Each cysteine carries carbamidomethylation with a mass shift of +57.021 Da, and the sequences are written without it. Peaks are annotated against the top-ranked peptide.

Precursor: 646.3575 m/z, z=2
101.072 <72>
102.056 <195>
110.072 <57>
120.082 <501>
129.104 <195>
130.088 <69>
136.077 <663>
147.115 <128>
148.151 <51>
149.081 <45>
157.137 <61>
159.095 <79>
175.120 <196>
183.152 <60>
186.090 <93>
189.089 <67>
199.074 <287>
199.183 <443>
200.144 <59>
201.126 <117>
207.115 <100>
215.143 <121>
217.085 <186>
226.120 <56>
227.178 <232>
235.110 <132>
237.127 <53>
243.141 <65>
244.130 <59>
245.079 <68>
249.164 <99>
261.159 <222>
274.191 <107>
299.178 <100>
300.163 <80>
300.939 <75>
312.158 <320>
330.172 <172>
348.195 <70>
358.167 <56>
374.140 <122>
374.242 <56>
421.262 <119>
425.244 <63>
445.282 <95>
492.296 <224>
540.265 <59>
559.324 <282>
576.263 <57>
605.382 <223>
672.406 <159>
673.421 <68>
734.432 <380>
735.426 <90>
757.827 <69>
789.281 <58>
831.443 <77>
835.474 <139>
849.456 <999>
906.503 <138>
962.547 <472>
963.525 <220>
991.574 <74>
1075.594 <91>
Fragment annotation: 849.46 y7 | 120.08 imm. F | 962.55 y8 | 199.18 int(LL-28) | 734.43 y6 | 312.16 b3-18 | 199.07 b2-18 | 227.18 int(LL) | 492.30 y4 | 605.38 y5 | 175.12 y1 | 102.06 a1 | 217.09 b2 | 330.17 b3 | 421.26 y3 | 201.13 int(SL) | 274.19 y2 | 831.44 y7-18 | 245.08 int(DE) | 189.09 a2 | 425.24 b4-18 | 540.27 b5-18 | 358.17 int(LDE)
Putative peptide: ESLLDELAFVR
Est. probability: 99%
Modifications: none | Elemental formula: C58H94N14O19 | Share of listed intensity explained: 55% | Backbone bonds with an ion: 9 of 10 | Protein match: Alpha-internexin (INA, Q16352) | Position in protein: 218-228 | Organism: Homo sapiens | Termini: one end was not made by the enzyme

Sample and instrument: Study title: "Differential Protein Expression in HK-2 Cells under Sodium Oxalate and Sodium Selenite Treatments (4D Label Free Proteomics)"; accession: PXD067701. Sample origin: Homo sapiens. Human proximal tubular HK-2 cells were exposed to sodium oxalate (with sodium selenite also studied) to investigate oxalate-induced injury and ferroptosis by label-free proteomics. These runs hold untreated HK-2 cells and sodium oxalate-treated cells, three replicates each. The sample: strain: HK-2; material: cells; treatment: sodium oxalate. The protease here was trypsin. The measurements used Q Exactive as the mass spectrometer and HCD for fragmentation.